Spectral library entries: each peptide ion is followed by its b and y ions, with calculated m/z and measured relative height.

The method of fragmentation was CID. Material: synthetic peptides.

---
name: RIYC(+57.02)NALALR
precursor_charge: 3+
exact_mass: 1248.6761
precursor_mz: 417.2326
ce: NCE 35
peaks:
  - {mz: 175.1190, h: 2, label: "y1"}
  - {mz: 180.1237, h: 1, label: "y3++"}
  - {mz: 217.1315, h: 1, label: "b3++"}
  - {mz: 236.6657, h: 7, label: "y4++"}
  - {mz: 270.1924, h: 1, label: "b2"}
  - {mz: 272.1843, h: 2, label: "y5++"}
  - {mz: 288.2030, h: 9, label: "y2"}
  - {mz: 297.1469, h: 2, label: "b4++"}
  - {mz: 329.2057, h: 1, label: "y6++"}
  - {mz: 354.1683, h: 9, label: "b5++"}
  - {mz: 359.2401, h: 53, label: "y3"}
  - {mz: 389.6869, h: 100, label: "b6++"}
  - {mz: 409.2211, h: 6, label: "y7++"}
  - {mz: 433.2558, h: 2, label: "b3"}
  - {mz: 446.2289, h: 39, label: "b7++"}
  - {mz: 472.3242, h: 60, label: "y4"}
  - {mz: 481.7475, h: 9, label: "b8++"}
  - {mz: 538.2895, h: 2, label: "b9++"}
  - {mz: 543.3613, h: 5, label: "y5"}
  - {mz: 547.2948, h: 1, label: "y9++"}
  - {mz: 593.2864, h: 2, label: "b4"}
  - {mz: 657.4042, h: 1, label: "y6"}
  - {mz: 707.3293, h: 9, label: "b5"}
  - {mz: 778.3665, h: 15, label: "b6"}
  - {mz: 891.4506, h: 1, label: "b7"}
  - {mz: 962.4877, h: 1, label: "b8"}

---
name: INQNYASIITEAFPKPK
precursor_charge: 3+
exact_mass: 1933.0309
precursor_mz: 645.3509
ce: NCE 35
peaks:
  - {mz: 228.1343, h: 5, label: "b2"}
  - {mz: 235.1603, h: 1, label: "y4++"}
  - {mz: 244.1656, h: 3, label: "y2"}
  - {mz: 308.6945, h: 1, label: "y5++"}
  - {mz: 344.2130, h: 2, label: "y6++"}
  - {mz: 356.1928, h: 2, label: "b3"}
  - {mz: 372.2605, h: 1, label: "y3"}
  - {mz: 459.2582, h: 4, label: "y8++"}
  - {mz: 469.3133, h: 8, label: "y4"}
  - {mz: 470.2358, h: 3, label: "b4"}
  - {mz: 515.8002, h: 5, label: "y9++"}
  - {mz: 572.3422, h: 6, label: "y10++"}
  - {mz: 615.8583, h: 9, label: "y11++"}
  - {mz: 616.3817, h: 12, label: "y5"}
  - {mz: 633.2991, h: 30, label: "b5"}
  - {mz: 651.3768, h: 4, label: "y12++"}
  - {mz: 687.4188, h: 27, label: "y6"}
  - {mz: 704.3362, h: 2, label: "b6"}
  - {mz: 732.9085, h: 13, label: "y13++"}
  - {mz: 789.9299, h: 21, label: "y14++"}
  - {mz: 816.4614, h: 4, label: "y7"}
  - {mz: 845.9436, h: 21, label: "b15++"}
  - {mz: 853.9592, h: 100, label: "y15++"}
  - {mz: 894.4700, h: 8, label: "b16++"}
  - {mz: 904.4523, h: 4, label: "b8"}
  - {mz: 910.9807, h: 45, label: "y16++"}
  - {mz: 917.5091, h: 13, label: "y8"}
  - {mz: 1017.5364, h: 2, label: "b9"}
  - {mz: 1030.5931, h: 3, label: "y9"}
  - {mz: 1118.5841, h: 1, label: "b10"}
  - {mz: 1143.6772, h: 1, label: "y10"}
  - {mz: 1230.7092, h: 1, label: "y11"}
  - {mz: 1301.7463, h: 1, label: "y12"}
  - {mz: 1318.6637, h: 1, label: "b12"}
  - {mz: 1464.8097, h: 1, label: "y13"}
  - {mz: 1465.7322, h: 1, label: "b13"}

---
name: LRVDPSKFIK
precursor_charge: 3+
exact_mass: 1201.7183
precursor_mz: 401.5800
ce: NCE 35
peaks:
  - {mz: 147.1128, h: 2, label: "y1"}
  - {mz: 185.1341, h: 1, label: "b3++"}
  - {mz: 204.1363, h: 1, label: "y3++"}
  - {mz: 242.6475, h: 1, label: "b4++"}
  - {mz: 260.1969, h: 1, label: "y2"}
  - {mz: 268.1837, h: 1, label: "y4++"}
  - {mz: 270.1924, h: 5, label: "b2"}
  - {mz: 291.1739, h: 1, label: "b5++"}
  - {mz: 311.6998, h: 1, label: "y5++"}
  - {mz: 334.6899, h: 1, label: "b6++"}
  - {mz: 360.2262, h: 100, label: "y6++"}
  - {mz: 369.2609, h: 1, label: "b3"}
  - {mz: 398.7374, h: 1, label: "b7++"}
  - {mz: 407.2653, h: 1, label: "y3"}
  - {mz: 467.2738, h: 1, label: "y8++"}
  - {mz: 472.2716, h: 3, label: "b8++"}
  - {mz: 484.2878, h: 57, label: "b4"}
  - {mz: 528.8137, h: 2, label: "b9++"}
  - {mz: 535.3602, h: 2, label: "y4"}
  - {mz: 545.3244, h: 1, label: "y9++"}
  - {mz: 581.3406, h: 1, label: "b5"}
  - {mz: 622.3923, h: 2, label: "y5"}
  - {mz: 668.3726, h: 1, label: "b6"}
  - {mz: 719.4450, h: 1, label: "y6"}
  - {mz: 796.4676, h: 1, label: "b7"}

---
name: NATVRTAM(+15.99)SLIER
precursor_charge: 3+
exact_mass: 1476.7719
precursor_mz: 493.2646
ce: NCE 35
peaks:
  - {mz: 175.1190, h: 2, label: "y1"}
  - {mz: 186.0873, h: 8, label: "b2"}
  - {mz: 209.1264, h: 1, label: "y3++"}
  - {mz: 265.6685, h: 1, label: "y4++"}
  - {mz: 271.6559, h: 1, label: "b5++"}
  - {mz: 287.1350, h: 2, label: "b3"}
  - {mz: 304.1616, h: 2, label: "y2"}
  - {mz: 309.1845, h: 1, label: "y5++"}
  - {mz: 322.1797, h: 1, label: "b6++"}
  - {mz: 382.7022, h: 2, label: "y6++"}
  - {mz: 386.2034, h: 1, label: "b4"}
  - {mz: 417.2456, h: 12, label: "y3"}
  - {mz: 418.2207, h: 3, label: "y7++"}
  - {mz: 431.2160, h: 3, label: "b8++"}
  - {mz: 468.7446, h: 2, label: "y8++"}
  - {mz: 474.7320, h: 12, label: "b9++"}
  - {mz: 530.3297, h: 1, label: "y4"}
  - {mz: 531.2740, h: 11, label: "b10++"}
  - {mz: 542.3045, h: 1, label: "b5"}
  - {mz: 546.7952, h: 10, label: "y9++"}
  - {mz: 596.3293, h: 31, label: "y10++"}
  - {mz: 617.3617, h: 4, label: "y5"}
  - {mz: 643.3522, h: 1, label: "b6"}
  - {mz: 646.8532, h: 100, label: "y11++"}
  - {mz: 682.3718, h: 5, label: "y12++"}
  - {mz: 714.3893, h: 1, label: "b7"}
  - {mz: 764.3971, h: 1, label: "y6"}
  - {mz: 835.4342, h: 1, label: "y7"}
  - {mz: 861.4247, h: 1, label: "b8"}
  - {mz: 936.4819, h: 1, label: "y8"}
  - {mz: 948.4567, h: 1, label: "b9"}
  - {mz: 1061.5408, h: 1, label: "b10"}